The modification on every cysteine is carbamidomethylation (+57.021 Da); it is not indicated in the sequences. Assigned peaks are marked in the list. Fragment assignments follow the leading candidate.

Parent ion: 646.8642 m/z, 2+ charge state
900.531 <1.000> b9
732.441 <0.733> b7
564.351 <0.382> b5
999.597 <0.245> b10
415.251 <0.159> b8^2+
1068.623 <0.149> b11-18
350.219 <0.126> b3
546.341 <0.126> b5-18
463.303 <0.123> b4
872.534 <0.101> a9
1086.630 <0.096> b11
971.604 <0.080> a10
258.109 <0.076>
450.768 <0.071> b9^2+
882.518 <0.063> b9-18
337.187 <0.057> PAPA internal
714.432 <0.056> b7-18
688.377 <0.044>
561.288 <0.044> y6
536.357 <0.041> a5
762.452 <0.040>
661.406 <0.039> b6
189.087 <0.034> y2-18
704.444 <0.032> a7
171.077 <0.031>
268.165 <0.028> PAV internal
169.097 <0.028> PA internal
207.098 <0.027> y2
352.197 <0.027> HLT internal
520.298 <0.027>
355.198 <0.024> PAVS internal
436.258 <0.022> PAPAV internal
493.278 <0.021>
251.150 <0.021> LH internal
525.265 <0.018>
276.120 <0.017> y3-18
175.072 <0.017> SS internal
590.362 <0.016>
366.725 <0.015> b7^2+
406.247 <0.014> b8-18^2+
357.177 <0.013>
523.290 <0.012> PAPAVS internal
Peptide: VLHLTPAPAVSST, confident
PTMs: none
Precursor error: +0.2 ppm
Cleavages seen: 9 of 12
Protein: Perilipin-1 (PLIN1, O60240)
Position in protein: 364-376
Organism: Homo sapiens
Precursor neutral mass: 1291.714 Da
Residues the ladder does not order: V1-H3, S12-T13

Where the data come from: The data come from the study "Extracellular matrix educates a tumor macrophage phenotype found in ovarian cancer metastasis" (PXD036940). The sample originates from Homo sapiens. Experimental condition: clinical group: ovarian cancer metastasis; extract: ECM enrichment, urea solubilization, trypsin digest. Cleavage enzyme: trypsin. Acquisition instrument: Q Exactive.